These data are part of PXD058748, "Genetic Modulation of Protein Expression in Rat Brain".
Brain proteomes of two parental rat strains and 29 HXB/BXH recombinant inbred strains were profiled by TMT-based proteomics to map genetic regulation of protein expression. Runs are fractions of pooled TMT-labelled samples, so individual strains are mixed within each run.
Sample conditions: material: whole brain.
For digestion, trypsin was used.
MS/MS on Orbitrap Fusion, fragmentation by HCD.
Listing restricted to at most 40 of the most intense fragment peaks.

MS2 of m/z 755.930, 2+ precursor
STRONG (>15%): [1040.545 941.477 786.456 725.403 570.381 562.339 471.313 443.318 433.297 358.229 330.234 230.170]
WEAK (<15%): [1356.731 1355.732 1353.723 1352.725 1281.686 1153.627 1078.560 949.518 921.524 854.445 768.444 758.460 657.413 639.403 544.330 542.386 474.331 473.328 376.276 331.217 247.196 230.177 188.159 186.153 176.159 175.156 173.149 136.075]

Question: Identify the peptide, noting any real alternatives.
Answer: [TMT6plex]-QIVSEYEGK[TMT6plex] 99%

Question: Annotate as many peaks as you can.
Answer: 136.08 immonium Y | 230.17 whole tag | 330.23 a1 | 358.23 b1 | 376.28 y1 | 433.30 y2 | 443.32 a2 | 471.31 b2 | 542.39 a3 | 544.33 y3-H2O | 562.34 y3 | 570.38 b3 | 639.40 b4-H2O | 657.41 b4 | 725.40 y4 | 758.46 a5 | 768.44 b5-H2O | 786.46 b5 | 854.45 y5 | 921.52 a6 | 941.48 y6 | 949.52 b6 | 1040.55 y7 | 1078.56 b7 | 1153.63 y8

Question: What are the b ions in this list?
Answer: b1, b2, b3, b4, b5, b6 and b7.

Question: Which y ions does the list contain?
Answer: y1, y2, y3, y4, y5, y6, y7 and y8.

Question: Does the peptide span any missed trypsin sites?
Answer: No missed cleavages.

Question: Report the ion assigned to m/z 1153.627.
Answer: m/z 1153.627 represents y8, namely the last 8 residues (IVSEYEGK), charge 1+.